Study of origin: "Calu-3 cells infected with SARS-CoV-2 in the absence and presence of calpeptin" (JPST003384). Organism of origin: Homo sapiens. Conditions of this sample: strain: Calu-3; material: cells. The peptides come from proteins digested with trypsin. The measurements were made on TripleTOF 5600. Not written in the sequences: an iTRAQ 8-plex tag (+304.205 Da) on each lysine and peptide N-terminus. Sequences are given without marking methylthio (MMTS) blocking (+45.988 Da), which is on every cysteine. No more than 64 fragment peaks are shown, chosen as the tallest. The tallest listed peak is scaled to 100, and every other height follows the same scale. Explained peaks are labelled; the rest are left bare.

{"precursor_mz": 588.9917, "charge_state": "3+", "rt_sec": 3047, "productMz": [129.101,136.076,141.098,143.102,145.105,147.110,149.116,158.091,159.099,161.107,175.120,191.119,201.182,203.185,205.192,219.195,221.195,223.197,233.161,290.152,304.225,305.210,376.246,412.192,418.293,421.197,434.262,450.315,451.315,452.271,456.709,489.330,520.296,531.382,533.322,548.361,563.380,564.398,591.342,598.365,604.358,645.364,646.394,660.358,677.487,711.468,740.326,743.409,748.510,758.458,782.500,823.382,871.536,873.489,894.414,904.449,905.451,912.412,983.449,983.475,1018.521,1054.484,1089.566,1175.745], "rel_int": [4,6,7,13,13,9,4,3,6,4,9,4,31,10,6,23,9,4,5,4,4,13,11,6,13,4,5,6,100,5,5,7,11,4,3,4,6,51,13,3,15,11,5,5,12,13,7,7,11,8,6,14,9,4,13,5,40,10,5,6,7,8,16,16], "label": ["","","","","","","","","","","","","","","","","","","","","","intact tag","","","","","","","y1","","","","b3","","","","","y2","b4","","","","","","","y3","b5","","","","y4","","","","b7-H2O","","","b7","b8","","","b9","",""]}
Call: SAGACTAAAFLK (0.99)
Calculated mass: 1763.9524 Da
Share of listed intensity explained: 36%
Bonds covered: 8 of 11
Precursor neutral mass: 1763.953 Da